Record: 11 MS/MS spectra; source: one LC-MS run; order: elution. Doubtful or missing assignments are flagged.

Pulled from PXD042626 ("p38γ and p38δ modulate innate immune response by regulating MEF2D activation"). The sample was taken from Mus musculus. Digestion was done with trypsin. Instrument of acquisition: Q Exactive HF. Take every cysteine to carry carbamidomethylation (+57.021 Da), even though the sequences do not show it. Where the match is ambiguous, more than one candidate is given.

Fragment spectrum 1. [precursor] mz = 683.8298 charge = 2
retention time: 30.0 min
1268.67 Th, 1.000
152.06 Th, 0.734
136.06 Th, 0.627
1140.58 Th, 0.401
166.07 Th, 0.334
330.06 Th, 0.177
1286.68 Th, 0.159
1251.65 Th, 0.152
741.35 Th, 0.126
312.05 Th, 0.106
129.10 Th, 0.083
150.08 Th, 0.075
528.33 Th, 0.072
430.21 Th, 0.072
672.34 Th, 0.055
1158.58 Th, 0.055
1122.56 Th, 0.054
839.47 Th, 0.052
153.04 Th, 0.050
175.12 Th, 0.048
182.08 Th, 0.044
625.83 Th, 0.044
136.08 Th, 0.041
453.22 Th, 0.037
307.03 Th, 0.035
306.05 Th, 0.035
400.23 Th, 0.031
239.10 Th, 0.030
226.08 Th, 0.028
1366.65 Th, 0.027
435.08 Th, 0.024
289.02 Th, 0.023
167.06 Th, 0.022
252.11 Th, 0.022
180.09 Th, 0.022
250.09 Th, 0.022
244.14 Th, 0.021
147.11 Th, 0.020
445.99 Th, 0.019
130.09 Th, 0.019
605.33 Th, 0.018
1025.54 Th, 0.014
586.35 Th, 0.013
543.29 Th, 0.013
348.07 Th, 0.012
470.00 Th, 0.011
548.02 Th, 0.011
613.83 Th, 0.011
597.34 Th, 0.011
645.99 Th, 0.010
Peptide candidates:
1. SRADLES[+79.9663]PQRK (prob. 0.90)
Elemental formula: C52H92N19O22P | Precursor mass error: +3.5 ppm | Backbone bonds with an ion: 6 of 10 | Protein match: Krueppel-like factor 13 (Klf13, Q9JJZ6) | Protein's organism: Mus musculus
Fragment ions:
ion	m/z
b7-H3PO4	741.35
y1-H2O	129.10
y4	528.33
b4	430.21
b6	672.34
b10-H3PO4	1122.56
y7-H3PO4	839.47
p	1366.65
b2	244.14
y1	147.11
y1-NH3	130.09
y9-H3PO4	1025.54
b5	543.29
y5-H3PO4	597.34

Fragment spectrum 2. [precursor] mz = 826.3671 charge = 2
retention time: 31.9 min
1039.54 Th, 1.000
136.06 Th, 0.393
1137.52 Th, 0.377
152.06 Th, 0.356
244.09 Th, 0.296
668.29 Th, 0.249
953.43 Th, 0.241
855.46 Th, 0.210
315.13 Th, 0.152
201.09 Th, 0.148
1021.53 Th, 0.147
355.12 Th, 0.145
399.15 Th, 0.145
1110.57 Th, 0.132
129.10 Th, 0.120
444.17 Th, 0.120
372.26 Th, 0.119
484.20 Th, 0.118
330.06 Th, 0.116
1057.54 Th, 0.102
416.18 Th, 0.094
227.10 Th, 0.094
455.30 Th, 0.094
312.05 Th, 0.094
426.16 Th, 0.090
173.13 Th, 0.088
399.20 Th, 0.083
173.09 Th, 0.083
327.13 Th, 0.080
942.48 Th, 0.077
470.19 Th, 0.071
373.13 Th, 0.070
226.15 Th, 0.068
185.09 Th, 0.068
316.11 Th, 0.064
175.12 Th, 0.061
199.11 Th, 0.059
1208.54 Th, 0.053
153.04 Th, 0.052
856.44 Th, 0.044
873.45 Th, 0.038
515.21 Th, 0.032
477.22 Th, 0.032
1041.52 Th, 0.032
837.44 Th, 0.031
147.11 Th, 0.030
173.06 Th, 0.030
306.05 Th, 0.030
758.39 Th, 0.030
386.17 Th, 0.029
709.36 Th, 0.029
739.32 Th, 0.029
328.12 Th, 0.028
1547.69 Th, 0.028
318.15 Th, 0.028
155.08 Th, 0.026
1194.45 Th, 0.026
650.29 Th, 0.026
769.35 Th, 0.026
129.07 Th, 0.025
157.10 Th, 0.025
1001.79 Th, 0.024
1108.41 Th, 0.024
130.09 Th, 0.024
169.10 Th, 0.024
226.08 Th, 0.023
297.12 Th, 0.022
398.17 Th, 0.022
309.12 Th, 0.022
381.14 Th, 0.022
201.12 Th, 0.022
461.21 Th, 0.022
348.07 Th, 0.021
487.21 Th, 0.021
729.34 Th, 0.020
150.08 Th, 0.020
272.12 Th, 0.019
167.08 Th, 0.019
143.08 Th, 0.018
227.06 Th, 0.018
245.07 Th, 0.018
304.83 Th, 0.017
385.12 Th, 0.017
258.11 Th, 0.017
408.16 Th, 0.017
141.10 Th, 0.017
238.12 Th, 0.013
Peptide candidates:
1. AEDGAAPSPSSET[+79.9663]PKK (prob. 0.95)
Elemental formula: C65H107N18O30P | Precursor mass error: +3.5 ppm | Backbone bonds with an ion: 9 of 15 | Protein match: Myristoylated alanine-rich C-kinase substrate (Marcks, P26645) | Protein's organism: Mus musculus
Fragment ions:
ion	m/z
y10-H3PO4	1039.54
y10	1137.52
int DGA	244.09
y8	953.43
y8-H3PO4	855.46
int DGAA	315.13
b2	201.09
b4-H2O	355.12
y11-H3PO4	1110.57
y1-H2O	129.10
b5	444.17
y3	372.26
a5	416.18
y4-H3PO4	455.30
b5-H2O	426.16
a2	173.09
y9-H3PO4	942.48
b4	373.13
int PK	226.15
int PS	185.09
b3	316.11
y11	1208.54
b6	515.21
y8^2	477.22
y1	147.11
int DG	173.06
y6	769.35
int GA	129.07
int PS-CO	157.10
y1-NH3	130.09
int AP	169.10
a6	487.21
int SPS	272.12
int PS-H2O	167.08
int AA	143.08
int AP-CO	141.10

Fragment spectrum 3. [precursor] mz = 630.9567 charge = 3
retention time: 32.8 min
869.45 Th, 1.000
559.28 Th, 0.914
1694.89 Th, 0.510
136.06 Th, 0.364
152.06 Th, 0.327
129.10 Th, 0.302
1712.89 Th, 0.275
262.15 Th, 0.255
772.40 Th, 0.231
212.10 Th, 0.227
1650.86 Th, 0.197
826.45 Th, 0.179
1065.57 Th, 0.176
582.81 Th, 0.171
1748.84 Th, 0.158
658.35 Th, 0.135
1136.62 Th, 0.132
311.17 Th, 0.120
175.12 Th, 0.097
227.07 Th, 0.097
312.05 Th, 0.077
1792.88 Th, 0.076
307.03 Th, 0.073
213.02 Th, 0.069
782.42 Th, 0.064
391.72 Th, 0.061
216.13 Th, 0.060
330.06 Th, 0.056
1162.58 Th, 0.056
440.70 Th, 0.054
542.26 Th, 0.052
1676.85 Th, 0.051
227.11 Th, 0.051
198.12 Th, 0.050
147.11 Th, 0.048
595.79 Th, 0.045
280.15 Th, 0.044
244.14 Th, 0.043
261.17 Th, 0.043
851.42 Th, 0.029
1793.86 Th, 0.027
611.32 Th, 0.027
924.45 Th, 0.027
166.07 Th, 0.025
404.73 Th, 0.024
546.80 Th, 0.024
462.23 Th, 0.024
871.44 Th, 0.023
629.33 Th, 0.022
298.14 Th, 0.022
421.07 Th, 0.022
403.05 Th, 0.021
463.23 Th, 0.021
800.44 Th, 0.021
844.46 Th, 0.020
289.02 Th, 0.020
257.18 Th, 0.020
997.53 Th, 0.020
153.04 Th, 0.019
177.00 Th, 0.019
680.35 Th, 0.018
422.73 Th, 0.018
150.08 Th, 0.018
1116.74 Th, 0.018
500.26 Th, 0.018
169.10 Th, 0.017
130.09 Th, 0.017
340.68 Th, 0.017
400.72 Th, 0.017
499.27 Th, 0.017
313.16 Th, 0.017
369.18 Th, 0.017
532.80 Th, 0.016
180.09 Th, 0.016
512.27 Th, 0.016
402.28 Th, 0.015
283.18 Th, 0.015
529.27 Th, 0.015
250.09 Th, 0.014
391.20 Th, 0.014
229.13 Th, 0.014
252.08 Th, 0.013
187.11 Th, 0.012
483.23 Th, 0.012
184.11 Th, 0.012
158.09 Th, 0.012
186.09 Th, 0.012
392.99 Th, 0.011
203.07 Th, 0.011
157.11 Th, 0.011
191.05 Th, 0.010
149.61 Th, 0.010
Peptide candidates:
1. SRS[+79.9663]TSKS[+79.9663]KPNVPAESR (prob. 0.45)
2. SRSTS[+79.9663]KS[+79.9663]KPNVPAESR (prob. 0.20)
3. SRST[+79.9663]SKS[+79.9663]KPNVPAESR (prob. 0.10)
4. SRS[+79.9663]TS[+79.9663]KSKPNVPAESR (prob. 0.10)
5. something unlisted (prob. 0.15)
The doubt is over which residue is modified.
Protein match: Serine/arginine-rich splicing factor 4 (Srsf4, Q8VE97) | Protein's organism: Mus musculus
Fragment ions, taking the likeliest candidate:
ion	m/z
y8	869.45
y5	559.28
y2	262.15
y7	772.40
y6	658.35
int PNV	311.17
y1	175.12
y5-NH3	542.26
b2-NH3	227.11
y5^2	280.15
b2	244.14
y8-H2O	851.42
b8-H3PO4	924.45
y4	462.23
b6-H3PO4	629.33
int PAE	298.14
y9	997.53
y9^2	499.27
b3-H3PO4	313.16
y3	391.20
y1-NH3	158.09
y1-H2O	157.11

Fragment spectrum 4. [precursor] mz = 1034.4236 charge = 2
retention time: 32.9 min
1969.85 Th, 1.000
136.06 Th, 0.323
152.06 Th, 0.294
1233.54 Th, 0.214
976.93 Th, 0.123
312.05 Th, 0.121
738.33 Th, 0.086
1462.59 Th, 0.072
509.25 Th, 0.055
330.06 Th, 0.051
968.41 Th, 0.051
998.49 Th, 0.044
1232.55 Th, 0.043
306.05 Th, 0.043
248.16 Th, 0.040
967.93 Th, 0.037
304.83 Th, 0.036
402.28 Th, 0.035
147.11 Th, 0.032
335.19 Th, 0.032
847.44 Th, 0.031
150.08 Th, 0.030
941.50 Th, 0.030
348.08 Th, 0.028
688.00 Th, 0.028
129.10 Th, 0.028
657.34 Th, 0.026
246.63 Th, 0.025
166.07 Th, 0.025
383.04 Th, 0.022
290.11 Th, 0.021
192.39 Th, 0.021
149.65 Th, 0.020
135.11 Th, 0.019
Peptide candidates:
1. S[+79.9663]SLRETTGSESDGGDSSSTK (prob. 0.20)
2. SSLRETTGS[+79.9663]ESDGGDSSSTK (prob. 0.20)
3. SSLRETTGSES[+79.9663]DGGDSSSTK (prob. 0.20)
4. SS[+79.9663]LRETTGSESDGGDSSSTK (prob. 0.10)
5. something unlisted (prob. 0.30)
The doubt is over which residue is modified.
Fragment ions, taking the likeliest candidate:
ion	m/z
y8	738.33
y5	509.25
b12-H3PO4	1232.55
y2	248.16
y1	147.11
y3	335.19
y1-H2O	129.10

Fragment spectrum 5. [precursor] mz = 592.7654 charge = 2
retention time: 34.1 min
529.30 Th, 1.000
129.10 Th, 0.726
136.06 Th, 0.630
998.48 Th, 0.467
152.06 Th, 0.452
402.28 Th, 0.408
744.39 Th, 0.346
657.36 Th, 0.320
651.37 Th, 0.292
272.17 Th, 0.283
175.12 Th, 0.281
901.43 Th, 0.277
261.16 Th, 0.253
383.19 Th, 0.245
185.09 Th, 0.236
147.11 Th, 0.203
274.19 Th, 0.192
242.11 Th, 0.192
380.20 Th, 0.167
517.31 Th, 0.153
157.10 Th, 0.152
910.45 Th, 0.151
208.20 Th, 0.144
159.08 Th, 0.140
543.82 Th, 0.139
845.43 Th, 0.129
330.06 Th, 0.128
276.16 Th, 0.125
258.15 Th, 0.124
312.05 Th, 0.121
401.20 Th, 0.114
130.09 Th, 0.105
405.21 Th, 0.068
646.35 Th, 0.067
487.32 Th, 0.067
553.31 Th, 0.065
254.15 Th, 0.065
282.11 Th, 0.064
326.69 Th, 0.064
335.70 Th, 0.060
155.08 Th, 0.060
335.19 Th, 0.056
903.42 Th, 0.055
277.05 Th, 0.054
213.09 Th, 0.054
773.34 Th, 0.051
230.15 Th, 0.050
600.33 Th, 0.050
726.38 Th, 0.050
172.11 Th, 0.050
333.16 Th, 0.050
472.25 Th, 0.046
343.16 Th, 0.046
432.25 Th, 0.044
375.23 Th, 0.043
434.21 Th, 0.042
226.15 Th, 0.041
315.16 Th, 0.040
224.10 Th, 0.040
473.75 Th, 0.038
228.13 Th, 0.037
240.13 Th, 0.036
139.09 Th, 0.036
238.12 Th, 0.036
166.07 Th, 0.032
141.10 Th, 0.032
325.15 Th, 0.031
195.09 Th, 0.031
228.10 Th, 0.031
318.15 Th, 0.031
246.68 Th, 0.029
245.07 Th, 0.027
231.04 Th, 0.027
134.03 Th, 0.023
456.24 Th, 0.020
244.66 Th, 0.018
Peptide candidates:
1. SAT[+79.9663]TSGAPGVEK (prob. 0.90)
2. S[+79.9663]ATTSGAPGVEK (prob. 0.10)
The doubt is over which residue is modified.
Elemental formula: C45H78N13O22P | Precursor mass error: +3.4 ppm | Backbone bonds with an ion: 10 of 11 | Protein match: Ral GTPase-activating protein subunit alpha-2 (Ralgapa2, A3KGS3) | Protein's organism: Mus musculus
Fragment ions, taking the likeliest candidate:
ion	m/z
y5	529.30
y1-H2O	129.10
y8	744.39
y7	657.36
int PGVE	383.19
y1	147.11
b3-H3PO4	242.11
b2	159.08
y9	845.43
y2	276.16
y2-H2O	258.15
y1-NH3	130.09
int PGV	254.15
y6	600.33
y8-H2O	726.38
b4-H3PO4	343.16
y4	432.25
y3	375.23

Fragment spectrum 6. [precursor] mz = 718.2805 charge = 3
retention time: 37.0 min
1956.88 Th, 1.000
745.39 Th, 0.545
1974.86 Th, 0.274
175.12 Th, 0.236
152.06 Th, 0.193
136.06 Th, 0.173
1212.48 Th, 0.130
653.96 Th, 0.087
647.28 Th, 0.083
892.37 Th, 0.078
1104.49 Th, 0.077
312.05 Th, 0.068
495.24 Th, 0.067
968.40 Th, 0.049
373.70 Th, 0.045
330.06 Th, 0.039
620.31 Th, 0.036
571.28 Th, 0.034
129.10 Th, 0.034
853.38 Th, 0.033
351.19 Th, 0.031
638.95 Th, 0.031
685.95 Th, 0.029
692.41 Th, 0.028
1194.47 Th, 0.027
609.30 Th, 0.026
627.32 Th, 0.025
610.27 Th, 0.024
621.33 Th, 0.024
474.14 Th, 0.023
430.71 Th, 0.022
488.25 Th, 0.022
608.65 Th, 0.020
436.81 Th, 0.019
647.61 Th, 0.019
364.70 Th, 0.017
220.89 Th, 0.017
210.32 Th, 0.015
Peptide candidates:
1. AS[+79.9663]VRGSS[+79.9663]EDDEDTRTPDR (prob. 0.35)
2. AS[+79.9663]VRGS[+79.9663]SEDDEDTRTPDR (prob. 0.35)
3. ASVRGS[+79.9663]S[+79.9663]EDDEDTRTPDR (prob. 0.20)
The doubt is over which residue is modified.
Protein match: LEM domain-containing protein 2 (Lemd2, Q6DVA0) | Protein's organism: Mus musculus
Fragment ions, taking the likeliest candidate:
ion	m/z
y6	745.39
y1	175.12
y9	1104.49
y8^2	495.24
y5-NH3	627.32
y10^2	610.27
y7^2	430.71
y4	488.25

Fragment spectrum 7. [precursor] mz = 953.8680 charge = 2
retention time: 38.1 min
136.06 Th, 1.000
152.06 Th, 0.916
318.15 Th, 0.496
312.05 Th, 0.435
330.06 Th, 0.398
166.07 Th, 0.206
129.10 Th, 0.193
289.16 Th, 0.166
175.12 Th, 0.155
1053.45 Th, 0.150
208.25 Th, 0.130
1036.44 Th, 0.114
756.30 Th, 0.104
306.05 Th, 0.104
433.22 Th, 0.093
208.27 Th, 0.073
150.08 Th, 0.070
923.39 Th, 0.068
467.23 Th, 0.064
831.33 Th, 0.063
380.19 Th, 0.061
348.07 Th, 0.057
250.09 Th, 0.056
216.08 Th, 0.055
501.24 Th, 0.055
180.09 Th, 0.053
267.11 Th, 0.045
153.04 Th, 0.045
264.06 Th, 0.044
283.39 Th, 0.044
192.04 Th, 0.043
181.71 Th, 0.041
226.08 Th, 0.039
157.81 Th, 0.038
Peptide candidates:
1. LEHSCEPPDSSS[+79.9663]PDNR (prob. 0.40)
2. LEHSCEPPDS[+79.9663]SSPDNR (prob. 0.25)
3. LEHSCEPPDSS[+79.9663]SPDNR (prob. 0.20)
The doubt is over which residue is modified.
Protein match: Interleukin-1 receptor-associated kinase 4 (Irak4, Q8R4K2) | Protein's organism: Mus musculus
Fragment ions, taking the likeliest candidate:
ion	m/z
y2	289.16
y1	175.12
y10-H3PO4	1053.45
b6	756.30
b4	467.23
b3	380.19
y4	501.24

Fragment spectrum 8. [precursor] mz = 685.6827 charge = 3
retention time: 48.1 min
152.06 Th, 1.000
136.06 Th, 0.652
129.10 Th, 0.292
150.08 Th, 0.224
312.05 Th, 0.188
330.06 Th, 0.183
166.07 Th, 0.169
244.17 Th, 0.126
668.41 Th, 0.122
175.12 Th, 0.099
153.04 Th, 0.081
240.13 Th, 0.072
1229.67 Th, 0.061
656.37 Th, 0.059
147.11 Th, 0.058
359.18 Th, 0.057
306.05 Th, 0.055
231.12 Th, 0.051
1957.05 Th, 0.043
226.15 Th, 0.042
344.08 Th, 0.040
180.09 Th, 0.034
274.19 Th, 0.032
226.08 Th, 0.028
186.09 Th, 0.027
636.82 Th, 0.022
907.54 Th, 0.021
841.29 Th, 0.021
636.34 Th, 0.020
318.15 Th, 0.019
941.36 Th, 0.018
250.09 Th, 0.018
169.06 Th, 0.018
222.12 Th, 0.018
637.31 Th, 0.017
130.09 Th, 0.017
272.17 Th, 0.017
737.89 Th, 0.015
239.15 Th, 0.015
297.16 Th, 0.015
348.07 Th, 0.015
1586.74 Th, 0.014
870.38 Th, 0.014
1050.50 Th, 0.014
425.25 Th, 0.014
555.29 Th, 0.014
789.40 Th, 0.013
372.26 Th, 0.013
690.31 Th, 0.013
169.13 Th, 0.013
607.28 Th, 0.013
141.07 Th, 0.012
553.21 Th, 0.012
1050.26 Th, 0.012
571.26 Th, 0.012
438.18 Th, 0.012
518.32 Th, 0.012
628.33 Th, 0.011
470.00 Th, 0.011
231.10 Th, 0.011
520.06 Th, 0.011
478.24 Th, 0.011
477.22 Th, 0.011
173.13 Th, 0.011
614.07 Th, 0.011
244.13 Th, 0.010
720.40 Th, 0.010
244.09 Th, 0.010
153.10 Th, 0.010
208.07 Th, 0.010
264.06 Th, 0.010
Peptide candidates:
1. [-17.0265]-QKHTETVDKGLS[+79.9663]PAQKPK (prob. 0.90)
Elemental formula: C86H144N25O31P | Precursor mass error: +3.2 ppm | Backbone bonds with an ion: 7 of 17
Fragment ions:
ion	m/z
y1-H2O	129.10
y2	244.17
y6	668.41
b2	240.13
y1	147.11
b3-H2O	359.18
y2-H2O	226.15
y9-H3PO4	907.54
b2-H2O	222.12
y1-NH3	130.09
y14^2	789.40
y3	372.26
b6-H2O	690.31
b5	607.28
y10-H3PO4^2	518.32
b4	478.24

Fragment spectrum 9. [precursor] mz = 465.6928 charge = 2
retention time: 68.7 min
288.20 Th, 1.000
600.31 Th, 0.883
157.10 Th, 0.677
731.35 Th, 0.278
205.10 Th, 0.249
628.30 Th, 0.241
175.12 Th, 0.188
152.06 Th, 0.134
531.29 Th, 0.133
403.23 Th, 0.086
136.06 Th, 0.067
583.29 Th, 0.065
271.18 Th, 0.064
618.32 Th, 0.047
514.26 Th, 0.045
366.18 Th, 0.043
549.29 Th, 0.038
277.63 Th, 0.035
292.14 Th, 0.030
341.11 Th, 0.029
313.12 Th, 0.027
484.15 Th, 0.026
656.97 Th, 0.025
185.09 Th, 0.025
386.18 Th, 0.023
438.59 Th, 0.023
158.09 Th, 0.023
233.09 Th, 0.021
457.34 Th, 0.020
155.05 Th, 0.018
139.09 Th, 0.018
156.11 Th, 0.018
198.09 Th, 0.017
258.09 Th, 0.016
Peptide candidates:
1. TMS[+79.9663]QDLR (prob. 0.98)
Elemental formula: C33H60N11O16PS | Precursor mass error: +3.5 ppm | Backbone bonds with an ion: 5 of 6 | Protein match: Rho GTPase-activating protein 25 (Arhgap25, Q8BYW1) | Protein's organism: Mus musculus
Fragment ions:
ion	m/z
y2	288.20
y5-H3PO4	600.31
y6-H3PO4	731.35
a2	205.10
y1	175.12
y4	531.29
y3	403.23
y2-NH3	271.18
y4-NH3	514.26
y6-H3PO4^2	366.18
y1-NH3	158.09
b2	233.09

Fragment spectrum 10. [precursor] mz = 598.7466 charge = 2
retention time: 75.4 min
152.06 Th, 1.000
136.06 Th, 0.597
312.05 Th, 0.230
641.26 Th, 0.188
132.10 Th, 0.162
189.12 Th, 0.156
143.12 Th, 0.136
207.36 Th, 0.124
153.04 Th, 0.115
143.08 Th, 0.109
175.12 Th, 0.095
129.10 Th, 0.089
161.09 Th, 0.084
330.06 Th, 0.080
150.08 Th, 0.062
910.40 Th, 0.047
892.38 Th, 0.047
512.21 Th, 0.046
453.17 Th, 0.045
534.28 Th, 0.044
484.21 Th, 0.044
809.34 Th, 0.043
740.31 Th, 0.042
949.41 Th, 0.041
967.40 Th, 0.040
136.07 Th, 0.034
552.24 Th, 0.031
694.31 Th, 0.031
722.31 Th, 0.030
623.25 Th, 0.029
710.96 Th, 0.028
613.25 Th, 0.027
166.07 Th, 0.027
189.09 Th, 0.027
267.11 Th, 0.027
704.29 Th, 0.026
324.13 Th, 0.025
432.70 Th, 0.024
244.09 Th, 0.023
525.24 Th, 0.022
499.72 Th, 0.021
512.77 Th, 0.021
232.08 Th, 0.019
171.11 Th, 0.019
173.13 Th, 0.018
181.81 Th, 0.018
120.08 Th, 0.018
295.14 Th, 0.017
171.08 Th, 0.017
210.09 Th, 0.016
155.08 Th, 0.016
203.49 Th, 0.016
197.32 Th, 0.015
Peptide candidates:
1. STGEHEVS[+79.9663]TGL (prob. 0.90)
2. STGEHEVST[+79.9663]GL (prob. 0.10)
The doubt is over which residue is modified.
Elemental formula: C45H74N13O23P | Precursor mass error: +2.4 ppm | Backbone bonds with an ion: 6 of 10 | Protein match: C-C chemokine receptor type 5 (Ccr5, P51682) | Protein's organism: Mus musculus
Fragment ions, taking the likeliest candidate:
ion	m/z
b6	641.26
y1	132.10
y2	189.12
a2	161.09
b9-H3PO4	910.40
b5	512.21
int GEHE	453.17
b10-H3PO4^2	484.21
b8-H3PO4	809.34
b7	740.31
b10-H3PO4	967.40
b7-H2O	722.31
b6-H2O	623.25
b2	189.09
int GEH	324.13
y2-H2O	171.11
b2-H2O	171.08

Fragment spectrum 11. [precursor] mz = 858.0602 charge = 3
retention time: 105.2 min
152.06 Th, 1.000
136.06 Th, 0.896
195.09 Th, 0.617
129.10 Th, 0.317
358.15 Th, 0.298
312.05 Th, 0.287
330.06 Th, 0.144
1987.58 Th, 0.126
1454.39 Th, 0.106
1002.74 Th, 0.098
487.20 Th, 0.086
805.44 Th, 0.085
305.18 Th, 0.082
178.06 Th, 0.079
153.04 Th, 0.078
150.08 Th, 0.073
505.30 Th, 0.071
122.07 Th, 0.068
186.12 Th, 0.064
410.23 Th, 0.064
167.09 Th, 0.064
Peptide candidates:
1. GHYEVTGS[+79.9663]DDEAGKLQGSGVSLASK (prob. 0.45)
2. GHYEVT[+79.9663]GSDDEAGKLQGSGVSLASK (prob. 0.30)
3. GHYEVTGSDDEAGKLQGS[+79.9663]GVSLASK (prob. 0.10)
The doubt is over which residue is modified.
Protein match: AHNAK nucleoprotein (Ahnak, E9Q616) | Protein's organism: Mus musculus
Fragment ions, taking the likeliest candidate:
ion	m/z
b2	195.09
y1-H2O	129.10
b3	358.15
b4	487.20
y9	805.44
y3	305.18
y5	505.30
a2	167.09